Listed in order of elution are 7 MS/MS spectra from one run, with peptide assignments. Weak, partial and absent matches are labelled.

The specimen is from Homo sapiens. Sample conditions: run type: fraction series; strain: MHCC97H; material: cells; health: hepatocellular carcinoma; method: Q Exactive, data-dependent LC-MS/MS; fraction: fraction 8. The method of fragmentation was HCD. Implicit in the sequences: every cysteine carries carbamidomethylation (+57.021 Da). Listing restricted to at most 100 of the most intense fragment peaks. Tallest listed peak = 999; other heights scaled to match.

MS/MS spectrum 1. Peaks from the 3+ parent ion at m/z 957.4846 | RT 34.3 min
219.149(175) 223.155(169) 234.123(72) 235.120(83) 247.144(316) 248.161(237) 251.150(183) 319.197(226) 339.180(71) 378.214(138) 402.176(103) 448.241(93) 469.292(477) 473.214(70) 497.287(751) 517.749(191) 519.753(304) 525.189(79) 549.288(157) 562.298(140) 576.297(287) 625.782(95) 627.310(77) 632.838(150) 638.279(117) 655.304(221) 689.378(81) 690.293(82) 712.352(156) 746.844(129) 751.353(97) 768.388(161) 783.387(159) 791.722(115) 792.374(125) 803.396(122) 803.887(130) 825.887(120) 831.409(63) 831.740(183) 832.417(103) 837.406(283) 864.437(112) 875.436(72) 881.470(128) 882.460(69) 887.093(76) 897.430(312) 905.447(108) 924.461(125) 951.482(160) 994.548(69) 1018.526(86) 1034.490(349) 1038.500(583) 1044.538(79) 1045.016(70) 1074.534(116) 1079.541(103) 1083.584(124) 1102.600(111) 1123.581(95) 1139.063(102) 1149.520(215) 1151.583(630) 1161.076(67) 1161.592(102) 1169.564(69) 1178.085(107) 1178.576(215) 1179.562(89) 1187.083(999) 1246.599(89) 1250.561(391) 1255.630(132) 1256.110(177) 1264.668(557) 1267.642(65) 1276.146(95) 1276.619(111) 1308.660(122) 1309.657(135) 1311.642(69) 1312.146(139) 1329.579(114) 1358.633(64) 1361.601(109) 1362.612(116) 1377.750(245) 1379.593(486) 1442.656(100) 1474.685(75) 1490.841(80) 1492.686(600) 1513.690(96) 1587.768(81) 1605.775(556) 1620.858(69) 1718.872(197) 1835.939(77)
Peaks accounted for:
- 219.149: a2
- 223.155: internal IH-CO
- 235.120: internal HP
- 247.144: b2
- 248.161: y2
- 251.150: internal IH
- 319.197: y3
- 448.241: y4
- 469.292: a4
- 497.287: b4
- 517.749: y9^2+
- 519.753: b9^2+
- 549.288: y5
- 576.297: b10^2+
- 625.782: y11^2+
- 632.838: b11^2+
- 655.304: internal PESNNL
- 689.378: b12^2+
- 712.352: y6
- 746.844: y13^2+
- 783.387: y7
- 803.396: y14^2+
- 837.406: y22^3+
- 897.430: y8
- 924.461: b8
- 951.482: precursor-NH3^3+
- 1034.490: y9
- 1038.500: b9
- 1079.541: b19^2+
- 1149.520: y10
- 1151.583: b10
- 1161.076: b20^2+
- 1178.085: y21-H2O^2+
- 1178.576: y21-NH3^2+
- 1187.083: y21^2+
- 1246.599: y22-H2O^2+
- 1250.561: y11
- 1264.668: b11
- 1311.642: b23^2+
- 1312.146: y23^2+
- 1361.601: y12-H2O
- 1362.612: y12-H2O isotope
- 1377.750: b12
- 1379.593: y12
- 1474.685: y13-H2O
- 1490.841: b13
- 1492.686: y13
- 1587.768: y14-H2O
- 1605.775: y14
- 1718.872: y15
- 1835.939: b16
Possible sequences: {"FVIHPESNNLIIIETDHNAYTEATK with an M+1 precursor": 0.90}
Explained intensity: 72%
Protein: Splicing factor 3B subunit 3 (SF3B3, Q15393)
Organism: Homo sapiens
Neutral mass: 2869.432 Da (M+1 peak)

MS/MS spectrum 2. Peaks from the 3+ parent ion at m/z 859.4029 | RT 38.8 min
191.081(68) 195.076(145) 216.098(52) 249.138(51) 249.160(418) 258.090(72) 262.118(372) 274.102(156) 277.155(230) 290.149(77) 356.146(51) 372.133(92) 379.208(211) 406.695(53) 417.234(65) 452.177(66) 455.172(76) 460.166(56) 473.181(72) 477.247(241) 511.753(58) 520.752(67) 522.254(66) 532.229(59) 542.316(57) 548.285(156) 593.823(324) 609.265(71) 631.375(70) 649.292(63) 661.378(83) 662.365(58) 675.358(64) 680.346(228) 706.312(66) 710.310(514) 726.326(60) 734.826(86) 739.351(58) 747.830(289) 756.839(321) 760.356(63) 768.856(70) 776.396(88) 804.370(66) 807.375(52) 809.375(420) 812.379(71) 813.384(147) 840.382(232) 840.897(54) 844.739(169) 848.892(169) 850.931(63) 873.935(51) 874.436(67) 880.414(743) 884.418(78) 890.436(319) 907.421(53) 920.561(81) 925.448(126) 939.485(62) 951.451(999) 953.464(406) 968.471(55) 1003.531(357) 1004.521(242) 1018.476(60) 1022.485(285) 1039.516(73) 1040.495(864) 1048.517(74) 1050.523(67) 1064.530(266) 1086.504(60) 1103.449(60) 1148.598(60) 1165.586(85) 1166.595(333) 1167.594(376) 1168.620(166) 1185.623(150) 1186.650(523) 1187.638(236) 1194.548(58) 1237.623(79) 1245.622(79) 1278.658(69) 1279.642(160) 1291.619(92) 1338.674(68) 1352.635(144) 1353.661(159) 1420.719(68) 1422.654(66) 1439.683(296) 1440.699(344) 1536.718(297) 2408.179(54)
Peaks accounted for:
- 216.098: internal NT
- 258.090: internal PC
- 274.102: internal GES
- 372.133: internal PCN
- 379.208: y3
- 473.181: internal PCNT
- 511.753: b9-H2O^2+
- 520.752: b9^2+
- 609.265: y5
- 649.292: b11^2+
- 680.346: b6
- 706.312: b12^2+
- 710.310: y6
- 747.830: b13-H2O^2+
- 756.839: b13^2+
- 760.356: y14-NH3^2+
- 768.856: y14^2+
- 804.370: b14-H2O^2+
- 807.375: y22^3+
- 809.375: y7
- 812.379: y15^2+
- 813.384: b14^2+
- 840.382: b7
- 848.892: b15^2+
- 880.414: y8
- 884.418: b16^2+
- 925.448: b17-NH3^2+
- 951.451: y9
- 953.464: b8
- 1022.485: b9-H2O
- 1040.495: b9
- 1064.530: y10
- 1165.586: y11
- 1279.642: y12
- 1422.654: y13-NH3
- 1439.683: y13
- 1440.699: y13 isotope
- 1536.718: y14
Possible sequences: {"RHGESICLSPCNTLAAVTDDFGR": 0.99}
Precursor error: -1.5 ppm
Explained intensity: 52%
Protein: Rab3 GTPase-activating protein non-catalytic subunit (RAB3GAP2, Q9H2M9)
Organism: Homo sapiens
Neutral mass: 2575.187 Da

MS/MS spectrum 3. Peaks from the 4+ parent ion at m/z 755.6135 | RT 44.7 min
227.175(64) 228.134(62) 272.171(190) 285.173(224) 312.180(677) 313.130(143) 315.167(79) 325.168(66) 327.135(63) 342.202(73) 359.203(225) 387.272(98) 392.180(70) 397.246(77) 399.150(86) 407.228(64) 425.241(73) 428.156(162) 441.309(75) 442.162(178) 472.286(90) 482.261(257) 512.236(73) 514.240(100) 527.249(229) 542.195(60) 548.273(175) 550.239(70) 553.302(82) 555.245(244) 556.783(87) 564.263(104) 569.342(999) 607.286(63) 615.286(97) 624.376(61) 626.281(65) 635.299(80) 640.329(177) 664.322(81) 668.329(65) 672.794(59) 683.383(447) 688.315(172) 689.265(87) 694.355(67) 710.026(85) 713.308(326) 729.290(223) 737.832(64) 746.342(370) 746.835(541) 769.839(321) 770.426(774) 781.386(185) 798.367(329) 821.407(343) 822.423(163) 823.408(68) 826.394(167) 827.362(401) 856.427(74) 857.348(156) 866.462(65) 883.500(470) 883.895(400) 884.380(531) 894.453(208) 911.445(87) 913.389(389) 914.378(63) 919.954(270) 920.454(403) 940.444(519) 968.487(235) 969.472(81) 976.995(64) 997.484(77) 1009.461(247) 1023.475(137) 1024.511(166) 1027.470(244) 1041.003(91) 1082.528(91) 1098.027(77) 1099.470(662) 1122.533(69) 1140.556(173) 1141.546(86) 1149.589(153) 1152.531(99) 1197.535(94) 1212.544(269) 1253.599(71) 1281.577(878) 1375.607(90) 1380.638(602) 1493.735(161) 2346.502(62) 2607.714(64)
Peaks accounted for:
- 312.180: y2
- 315.167: b3
- 342.202: internal LLD
- 392.180: internal LDY
- 399.150: internal PN(deam)GE
- 442.162: internal DYY
- 512.236: internal PN(deam)GEI
- 514.240: b10^2+
- 527.249: b5
- 550.239: y8^2+
- 555.245: internal LDYY
- 564.263: y4
- 626.281: internal PN(deam)GEIN
- 635.299: y5
- 688.315: y10^2+
- 713.308: b7
- 769.839: y11^2+
- 798.367: y6
- 826.394: b8
- 827.362: y12^2+
- 883.895: y13^2+
- 913.389: y7
- 940.444: b9
- 1009.461: b10-H2O
- 1027.470: b10
- 1099.470: y8
- 1122.533: b11-H2O
- 1140.556: b11
- 1212.544: y9
- 1375.607: y10
Possible sequences: {"GEKPN(deam)GEINSILLDYYLWDYAHDHR": 0.99}
Precursor error: +3.3 ppm
Explained intensity: 35%
Protein: Queuosine 5'-phosphate N-glycosylase/hydrolase (QNG1, Q5T6V5)
Organism: Homo sapiens
Neutral mass: 3018.425 Da

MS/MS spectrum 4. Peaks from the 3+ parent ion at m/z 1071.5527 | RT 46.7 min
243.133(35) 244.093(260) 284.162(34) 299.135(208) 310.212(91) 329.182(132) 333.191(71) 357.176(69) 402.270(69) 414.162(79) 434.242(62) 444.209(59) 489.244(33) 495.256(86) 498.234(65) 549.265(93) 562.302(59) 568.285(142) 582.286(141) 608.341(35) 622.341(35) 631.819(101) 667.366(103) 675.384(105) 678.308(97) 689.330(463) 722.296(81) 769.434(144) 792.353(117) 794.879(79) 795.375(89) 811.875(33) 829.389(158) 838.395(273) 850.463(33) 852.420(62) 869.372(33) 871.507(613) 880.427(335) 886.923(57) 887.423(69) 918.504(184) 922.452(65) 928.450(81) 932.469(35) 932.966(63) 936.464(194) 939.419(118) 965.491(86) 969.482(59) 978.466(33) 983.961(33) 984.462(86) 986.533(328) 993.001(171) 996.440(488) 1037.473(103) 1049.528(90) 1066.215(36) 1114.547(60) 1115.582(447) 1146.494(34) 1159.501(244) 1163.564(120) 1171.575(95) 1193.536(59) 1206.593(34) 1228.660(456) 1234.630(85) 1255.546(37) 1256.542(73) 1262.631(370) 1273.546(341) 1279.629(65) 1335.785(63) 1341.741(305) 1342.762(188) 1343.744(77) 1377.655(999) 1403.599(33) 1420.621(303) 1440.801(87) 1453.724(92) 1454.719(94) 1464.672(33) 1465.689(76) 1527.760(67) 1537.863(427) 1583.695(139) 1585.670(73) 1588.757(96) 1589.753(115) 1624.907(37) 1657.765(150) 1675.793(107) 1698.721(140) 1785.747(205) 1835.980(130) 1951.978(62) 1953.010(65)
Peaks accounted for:
- 243.133: internal LE
- 284.162: internal SPV
- 299.135: internal PNS
- 310.212: internal PVL
- 329.182: b4
- 402.270: y4
- 414.162: internal DPNS
- 489.244: b9^2+
- 495.256: internal PNSPV
- 498.234: internal PWVD
- 562.302: y5
- 582.286: b10^2+
- 608.341: internal PNSPVL
- 622.341: b6
- 631.819: b11^2+
- 667.366: internal PVLLED
- 675.384: y6
- 689.330: b12^2+
- 769.434: y14^2+
- 794.879: b14^2+
- 795.375: b14^2+ isotope
- 829.389: b15-H2O^2+
- 838.395: b15^2+
- 871.507: y8
- 880.427: b8
- 886.923: b16^2+
- 887.423: b16^2+ isotope
- 918.504: y17^2+
- 936.464: b17^2+
- 986.533: y9
- 993.001: b18^2+
- 1049.528: b19^2+
- 1115.582: y10
- 1163.564: b10
- 1171.575: b21^2+
- 1228.660: y11
- 1234.630: a11
- 1262.631: b11
- 1341.741: y12
- 1377.655: b12
- 1440.801: y13
- 1537.863: y14
- 1588.757: b14
- 1589.753: b14 isotope
- 1624.907: y15
- 1657.765: b15-H2O
- 1675.793: b15
- 1835.980: y17
Possible sequences: {"ALGSHREEPWVDPNSPVLLEDPVLCALAK": 0.99}
Precursor error: +0.8 ppm
Explained intensity: 63%
Neutral mass: 3211.636 Da
Probably co-isolated: GADLSDYFNYGFNEDTWK [z=2] - b3 244.093, y2 333.191, b4 357.176, y3 434.242, b5 444.209, y4 549.265, y5 678.308, b7 722.296, y6 792.353, b8 869.372, y7 939.419, y8 996.440, y9 1159.501, y10 1273.546, y11 1420.621, y14 1785.747

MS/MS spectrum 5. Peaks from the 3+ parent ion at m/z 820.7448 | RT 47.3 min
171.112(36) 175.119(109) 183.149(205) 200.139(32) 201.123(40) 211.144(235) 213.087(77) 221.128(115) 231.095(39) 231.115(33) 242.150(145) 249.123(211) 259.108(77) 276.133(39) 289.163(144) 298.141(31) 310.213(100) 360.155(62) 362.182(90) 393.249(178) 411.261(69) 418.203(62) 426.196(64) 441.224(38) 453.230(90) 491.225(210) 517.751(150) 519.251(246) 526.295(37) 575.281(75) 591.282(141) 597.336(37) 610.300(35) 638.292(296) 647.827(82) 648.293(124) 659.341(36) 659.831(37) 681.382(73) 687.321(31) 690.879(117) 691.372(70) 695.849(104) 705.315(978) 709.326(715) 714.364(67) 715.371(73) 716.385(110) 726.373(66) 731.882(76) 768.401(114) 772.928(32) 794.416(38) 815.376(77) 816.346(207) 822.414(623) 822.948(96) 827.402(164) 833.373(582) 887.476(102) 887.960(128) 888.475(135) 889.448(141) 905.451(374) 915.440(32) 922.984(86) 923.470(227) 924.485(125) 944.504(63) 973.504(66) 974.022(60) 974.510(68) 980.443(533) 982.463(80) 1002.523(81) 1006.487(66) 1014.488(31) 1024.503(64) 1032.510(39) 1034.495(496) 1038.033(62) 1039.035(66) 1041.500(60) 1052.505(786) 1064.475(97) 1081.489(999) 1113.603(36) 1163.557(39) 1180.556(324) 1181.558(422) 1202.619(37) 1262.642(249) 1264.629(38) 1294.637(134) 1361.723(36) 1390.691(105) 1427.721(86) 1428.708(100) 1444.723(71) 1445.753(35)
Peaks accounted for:
- 175.119: y1
- 201.123: internal VT
- 221.128: internal TF-CO
- 242.150: b2
- 249.123: internal TF
- 276.133: internal FQ
- 289.163: y2
- 310.213: internal PLV
- 362.182: b3-NH3
- 411.261: internal PLVT
- 418.203: y3
- 491.225: b4-NH3
- 519.251: y4
- 575.281: b10-NH3^2+
- 638.292: b5-NH3
- 648.293: y5
- 695.849: y12^2+
- 705.315: y6
- 709.326: b6-NH3
- 731.882: b13-NH3^2+
- 816.346: y7-NH3
- 822.414: b7-NH3
- 833.373: y7
- 980.443: y8
- 1052.505: b9-NH3
- 1081.489: y9
- 1180.556: y10
- 1181.558: y10 isotope
- 1262.642: b11-NH3
- 1390.691: y12
Possible sequences: {"QLHEFAITEPLVTFQGETENR with an M+1 precursor": 0.70, "Q(deam)LHEFAITEPLVTFQGETENR": 0.15}
A deamidated peptide is hard to tell from a heavier isotope of the unmodified one.
Protein: Centrosomal protein of 55 kDa (CEP55, Q53EZ4)
Organism: Homo sapiens
Neutral mass: 2459.213 Da (M+1 peak)
Probably co-isolated: IPFDLMDTVPAEQLYEAHLEK [z=3] - b2 211.144, y4 526.295, y5 597.336, y6 726.373, y8 1002.523, b9 1032.510, y12 1427.721

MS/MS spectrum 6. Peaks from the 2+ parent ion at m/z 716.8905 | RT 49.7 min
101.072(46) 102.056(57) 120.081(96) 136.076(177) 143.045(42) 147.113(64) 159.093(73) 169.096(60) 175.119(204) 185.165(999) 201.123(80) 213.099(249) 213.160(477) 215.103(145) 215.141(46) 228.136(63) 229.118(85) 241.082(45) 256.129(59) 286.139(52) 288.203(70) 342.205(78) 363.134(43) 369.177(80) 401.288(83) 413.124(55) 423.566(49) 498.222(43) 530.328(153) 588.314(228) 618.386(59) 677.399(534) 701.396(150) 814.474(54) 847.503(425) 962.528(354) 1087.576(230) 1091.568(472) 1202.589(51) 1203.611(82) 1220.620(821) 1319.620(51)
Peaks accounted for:
- 102.056: imm(E)
- 120.081: imm(F)
- 175.119: y1
- 185.165: a2
- 201.123: internal VE-CO
- 213.160: b2
- 229.118: internal VE
- 286.139: internal N(deam)GI
- 288.203: y2
- 342.205: b3
- 401.288: y3
- 530.328: y4
- 677.399: y5
- 847.503: y7
- 962.528: y8
- 1091.568: y9
- 1220.620: y10
Possible sequences: {"LVEEN(deam)GIFELLR": 0.99}
Precursor error: +3.8 ppm
Explained intensity: 69%
Protein: Plakophilin-3 (PKP3, Q9Y446)
Organism: Homo sapiens
Neutral mass: 1431.766 Da

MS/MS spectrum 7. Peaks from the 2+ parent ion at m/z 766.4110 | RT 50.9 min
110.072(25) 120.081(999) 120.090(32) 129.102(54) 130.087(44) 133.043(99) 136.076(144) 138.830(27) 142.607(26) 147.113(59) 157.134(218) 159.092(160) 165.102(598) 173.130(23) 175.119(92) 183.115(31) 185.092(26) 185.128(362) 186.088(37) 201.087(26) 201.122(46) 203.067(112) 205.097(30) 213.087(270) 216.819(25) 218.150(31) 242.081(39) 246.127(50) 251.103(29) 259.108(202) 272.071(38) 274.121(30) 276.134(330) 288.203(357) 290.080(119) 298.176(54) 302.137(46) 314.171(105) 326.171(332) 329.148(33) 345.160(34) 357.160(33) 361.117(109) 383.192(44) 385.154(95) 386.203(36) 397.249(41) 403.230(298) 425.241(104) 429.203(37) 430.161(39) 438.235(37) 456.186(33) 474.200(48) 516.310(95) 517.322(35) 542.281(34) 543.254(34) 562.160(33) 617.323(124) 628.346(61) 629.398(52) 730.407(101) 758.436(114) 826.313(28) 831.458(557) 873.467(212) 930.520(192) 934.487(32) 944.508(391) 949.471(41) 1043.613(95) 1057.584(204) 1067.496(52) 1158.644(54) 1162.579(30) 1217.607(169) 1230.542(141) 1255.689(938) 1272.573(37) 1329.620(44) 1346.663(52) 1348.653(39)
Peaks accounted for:
- 120.081: imm(F)
- 173.130: internal VT-CO
- 175.119: y1
- 183.115: internal VT-H2O
- 185.092: internal PD-CO
- 201.122: internal VT
- 213.087: internal PD
- 259.108: b2-NH3
- 276.134: b2
- 288.203: y2
- 326.171: internal PDL
- 386.203: y3-NH3
- 403.230: y3
- 425.241: internal PDLV
- 617.323: y5
- 628.346: y11^2+
- 730.407: y6
- 831.458: y7
- 930.520: y8
- 1043.613: y9
- 1158.644: y10
- 1255.689: y11
Possible sequences: {"FQPDLVTIVDDLR with an M+1 precursor": 0.90}
Explained intensity: 51%
Protein: Ubiquitin carboxyl-terminal hydrolase 24 (USP24, Q9UPU5)
Organism: Homo sapiens
Neutral mass: 1530.807 Da (M+1 peak)